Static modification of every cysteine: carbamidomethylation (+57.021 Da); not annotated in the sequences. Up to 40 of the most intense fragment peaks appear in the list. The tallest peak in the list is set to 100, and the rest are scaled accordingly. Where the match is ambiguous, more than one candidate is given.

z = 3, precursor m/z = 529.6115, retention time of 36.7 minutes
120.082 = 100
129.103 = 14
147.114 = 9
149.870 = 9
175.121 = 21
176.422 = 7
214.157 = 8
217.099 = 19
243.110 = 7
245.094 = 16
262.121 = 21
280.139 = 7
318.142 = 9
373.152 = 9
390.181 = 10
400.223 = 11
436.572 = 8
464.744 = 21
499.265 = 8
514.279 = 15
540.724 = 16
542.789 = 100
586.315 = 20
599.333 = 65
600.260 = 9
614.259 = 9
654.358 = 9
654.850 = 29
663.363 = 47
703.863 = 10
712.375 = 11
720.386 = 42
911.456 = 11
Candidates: {"FNQLGVEGRPGWAR": "very strong, 99%"}
PTMs: none | Calculated monoisotopic mass: 1585.8114 Da | Mass error: +0.8 ppm | Intensity explained: 78% | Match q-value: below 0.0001 | Protein match: CCR4-NOT transcription complex subunit 4 (LOC113498099, A0A7E5VZN5) | Location: 863-876 | Taxon: Trichoplusia ni | Precursor neutral mass: 1585.813 Da
Peak labels: 120.082 Imm-F | 175.121 y1 | 243.110 internal NQ | 245.094 b2-NH3 | 262.121 b2 | 373.152 b3-NH3 | 390.181 b3 | 400.223 y7^2+ | 464.744 y8^2+ | 514.279 y9^2+ | 542.789 y10^2+ | 586.315 y5 | 599.333 y11^2+ | 654.358 y12-H2O^2+ | 654.850 y12-NH3^2+ | 663.363 y12^2+ | 720.386 y13^2+ | 911.456 y8-NH3

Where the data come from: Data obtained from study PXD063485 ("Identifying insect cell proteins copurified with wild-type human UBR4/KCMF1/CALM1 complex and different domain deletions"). The sample originates from Trichoplusia ni. Recorded for this sample: strain: High Five cells; material: purified recombinant human UBR4/KCMF1/CALM1 complex with copurified insect proteins; extract: HisTrap affinity and size-exclusion purification. Digestion enzyme: trypsin. MS2 spectra: HCD, acquired on Orbitrap Exploris 480.